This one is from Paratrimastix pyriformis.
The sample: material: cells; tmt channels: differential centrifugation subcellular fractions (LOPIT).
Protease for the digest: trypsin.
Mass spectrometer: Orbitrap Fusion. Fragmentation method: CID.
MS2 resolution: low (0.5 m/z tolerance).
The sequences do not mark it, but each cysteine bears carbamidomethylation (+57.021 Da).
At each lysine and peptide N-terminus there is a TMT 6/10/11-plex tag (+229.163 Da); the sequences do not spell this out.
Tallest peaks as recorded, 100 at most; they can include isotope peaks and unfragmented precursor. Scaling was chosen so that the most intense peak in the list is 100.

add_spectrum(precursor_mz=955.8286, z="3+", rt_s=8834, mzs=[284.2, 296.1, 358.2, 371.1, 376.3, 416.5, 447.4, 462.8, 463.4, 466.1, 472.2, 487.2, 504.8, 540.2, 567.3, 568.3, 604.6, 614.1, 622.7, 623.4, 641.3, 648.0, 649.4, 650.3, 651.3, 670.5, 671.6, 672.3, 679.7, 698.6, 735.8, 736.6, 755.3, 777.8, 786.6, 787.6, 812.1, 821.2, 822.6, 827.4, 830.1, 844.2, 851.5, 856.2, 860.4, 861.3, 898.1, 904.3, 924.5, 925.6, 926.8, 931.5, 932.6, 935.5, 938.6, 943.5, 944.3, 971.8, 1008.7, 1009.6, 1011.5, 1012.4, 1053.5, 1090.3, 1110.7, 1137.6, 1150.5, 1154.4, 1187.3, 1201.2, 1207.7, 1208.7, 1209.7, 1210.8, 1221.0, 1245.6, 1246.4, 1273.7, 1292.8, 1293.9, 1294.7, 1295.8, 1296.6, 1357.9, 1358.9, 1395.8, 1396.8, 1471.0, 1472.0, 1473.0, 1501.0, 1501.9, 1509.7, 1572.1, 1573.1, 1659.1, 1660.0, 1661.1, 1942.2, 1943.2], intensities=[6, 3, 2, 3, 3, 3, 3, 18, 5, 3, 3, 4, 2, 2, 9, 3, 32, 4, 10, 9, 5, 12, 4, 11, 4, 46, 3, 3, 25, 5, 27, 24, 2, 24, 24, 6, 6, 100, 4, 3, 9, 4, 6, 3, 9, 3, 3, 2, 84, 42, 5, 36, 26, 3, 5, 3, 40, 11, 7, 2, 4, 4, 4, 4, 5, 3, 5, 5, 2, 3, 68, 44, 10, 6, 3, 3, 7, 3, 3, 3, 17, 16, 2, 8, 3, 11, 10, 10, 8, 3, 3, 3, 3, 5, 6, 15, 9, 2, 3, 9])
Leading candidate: WAYPLAPDTLITSPGEPPYTYQR
ID confidence: 99%
Molecular formula: C132[13C]4H198N29[15N]O38 | Calculated mass: 2864.4588 Da | Backbone bonds with an ion: 14 of 22 | From protein: Translation initiation factor eIF2B subunit epsilon (PAPYR_7385, A0ABQ8UH58) | Residues: 334-356
Interpreted peaks:
b(13)-H2O^2	821.2
y(7)	924.5
y(10)	1207.7
y(10) iso1	1208.7
y(7) iso1	925.6
b(6)	931.5
y(10)^2	604.6
b(11)^2	735.8
b(6) iso1	932.6
b(10)^2	679.7
b(12)-H2O^2	777.8
b(12)^2	786.6
y(7)^2	462.8
y(11)	1294.7
y(11) iso1	1295.8
b(13)	1659.1
y(11)^2	648.0
b(16)^2	971.8
y(12)	1395.8
b(3)	650.3
y(12) iso1	1396.8
b(11)	1471.0
b(13) iso1	1660.0
y(4)	567.3
b(5)	860.4
b(13)^2	830.1
b(10)	1357.9
b(11) iso1	1472.0
y(4)^2	284.2
y(12)^2	698.6
y(9)	1110.7
b(12)	1572.1
b(3) iso1	651.3
y(8)	1053.5
b(2)	487.2
y(4) iso1	568.3
y(6)	827.4
b(1)	416.5
b(16)	1942.2
b(10) iso1	1358.9
b(5) iso1	861.3
y(13)^2	755.3